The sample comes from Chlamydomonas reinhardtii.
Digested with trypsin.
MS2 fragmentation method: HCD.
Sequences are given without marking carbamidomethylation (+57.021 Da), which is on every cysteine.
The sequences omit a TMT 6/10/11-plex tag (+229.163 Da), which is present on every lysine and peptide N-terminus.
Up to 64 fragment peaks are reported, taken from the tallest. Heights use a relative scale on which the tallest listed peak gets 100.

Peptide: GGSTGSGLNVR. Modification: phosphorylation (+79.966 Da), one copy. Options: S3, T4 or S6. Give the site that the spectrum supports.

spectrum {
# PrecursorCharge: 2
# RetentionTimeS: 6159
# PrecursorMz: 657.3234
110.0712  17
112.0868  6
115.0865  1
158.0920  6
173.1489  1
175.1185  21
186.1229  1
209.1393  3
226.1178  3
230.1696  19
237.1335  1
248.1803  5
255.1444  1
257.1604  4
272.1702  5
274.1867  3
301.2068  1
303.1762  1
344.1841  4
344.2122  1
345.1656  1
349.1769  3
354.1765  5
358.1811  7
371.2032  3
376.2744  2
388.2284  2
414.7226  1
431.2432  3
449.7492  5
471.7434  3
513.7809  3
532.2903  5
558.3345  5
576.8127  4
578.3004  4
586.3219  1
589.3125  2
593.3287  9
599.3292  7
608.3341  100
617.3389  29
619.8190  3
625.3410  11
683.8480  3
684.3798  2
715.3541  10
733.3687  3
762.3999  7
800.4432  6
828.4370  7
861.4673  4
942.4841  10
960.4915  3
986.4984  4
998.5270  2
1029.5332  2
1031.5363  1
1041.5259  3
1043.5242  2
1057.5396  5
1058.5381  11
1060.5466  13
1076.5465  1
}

Take b4 at 532.2903 and b5 at 589.3125: this evidence fits S6 and not T4. Localization to S6 is in line with b3 at 431.2432, b4 at 532.2903 and b5 at 589.3125; localization to S3 is not. The peptide is GGSTGS(+79.97)GLNVR; the site is S6.

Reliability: almost certain
Ions assigned:
- precursor-H3PO4(2+), 608.33
- y1, 175.12
- tag ion, 230.17
- b7-H3PO4, 715.35
- b9-H3PO4, 942.48
- b8-H3PO4, 828.44
- y1-NH3, 158.09
- imm. R-NH3, 112.09
- y5, 558.33
- b4, 532.29
- y2-NH3, 257.16
- y3-NH3, 371.20
- b3, 431.24
- y2, 274.19
- y3, 388.23
- b5, 589.31
- y7-H3PO4, 684.38
- b2, 344.21